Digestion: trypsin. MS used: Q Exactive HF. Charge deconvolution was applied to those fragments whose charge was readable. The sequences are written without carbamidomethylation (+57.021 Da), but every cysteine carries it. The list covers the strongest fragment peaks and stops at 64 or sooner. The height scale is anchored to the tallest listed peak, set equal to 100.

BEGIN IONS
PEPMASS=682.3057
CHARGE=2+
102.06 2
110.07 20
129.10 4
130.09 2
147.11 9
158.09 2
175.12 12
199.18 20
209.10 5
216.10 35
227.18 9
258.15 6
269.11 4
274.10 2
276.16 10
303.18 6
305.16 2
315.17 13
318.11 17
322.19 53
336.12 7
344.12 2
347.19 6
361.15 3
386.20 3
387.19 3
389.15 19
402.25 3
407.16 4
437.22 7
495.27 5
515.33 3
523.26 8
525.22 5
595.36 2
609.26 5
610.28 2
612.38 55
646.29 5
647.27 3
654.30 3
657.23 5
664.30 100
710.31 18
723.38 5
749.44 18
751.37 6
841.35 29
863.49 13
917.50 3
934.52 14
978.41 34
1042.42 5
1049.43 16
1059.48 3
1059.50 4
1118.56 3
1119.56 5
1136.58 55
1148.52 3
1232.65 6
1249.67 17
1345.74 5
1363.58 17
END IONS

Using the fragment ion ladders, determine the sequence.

The precursor, m/z 682.3057 with charge state 2+, has neutral mass 1362.597 Da.

y series read C-terminus first; origin at water plus a proton (19.018):
y1 175.12: +156.10 = R
y2 322.19: +147.07 = F
y3 437.22: +115.03 = D
y5 609.26: +172.04 = a gap, perhaps D + G
y6 710.31: +101.05 = T
y7 841.35: +131.04 = M
y8 978.41: +137.06 = H
y10 1148.52: +170.11 = a gap, perhaps A + V, or G + L/I
Last y ion to whole peptide (MH+): 215.08 = a gap, perhaps N + T, or Q + S

b ladder (N-terminus first), start = proton (1.007):
b2 216.10: +215.09 = a gap, perhaps N + T, or Q + S
b3 315.17: +99.07 = V
b4 386.20: +71.03 = A
b5 523.26: +137.06 = H
b6 654.30: +131.04 = M
b? 1042.42: +388.12 = residues left unassigned
Step from the final b ion to the whole peptide (MH+ - H2O): 303.17 = a gap, perhaps F + R

Together the steps give {215.09}VAHMT{172.04}DFR, with each open stretch written as its mass.

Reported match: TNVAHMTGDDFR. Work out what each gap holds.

Gap 215.09 -> TN (215.091)
Gap 172.04 -> GD (172.048)
Its calculated mass is 1362.599 Da, and the precursor gives 1362.597.

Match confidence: 99%
Fragment matches: 175.12 is y1 | 322.19 is y2 | 437.22 is y3 | 609.26 is y5 | 710.31 is y6 | 841.35 is y7 | 978.41 is y8 | 1148.52 is y10 | 216.10 is b2 | 315.17 is b3 | 386.20 is b4 | 523.26 is b5 | 654.30 is b6 | 1042.42 is b10 | 158.09 is y1-NH3 | 305.16 is y2-NH3 | 495.27 is a5 | 274.10 is internal TGD | 110.07 is immonium H